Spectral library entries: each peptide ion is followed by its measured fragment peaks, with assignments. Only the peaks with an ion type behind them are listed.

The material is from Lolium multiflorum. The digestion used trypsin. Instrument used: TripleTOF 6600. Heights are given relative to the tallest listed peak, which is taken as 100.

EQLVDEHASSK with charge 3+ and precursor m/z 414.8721
240.0972 34 b2-H2O
265.1451 2 y5^2
353.1717 12 b3-H2O
387.1736 34 y7^2
392.2104 12 y4
436.7106 100 y8^2
452.2582 2 b4-H2O
493.2450 34 y9^2
773.3251 34 y7
Chance of being right: 99%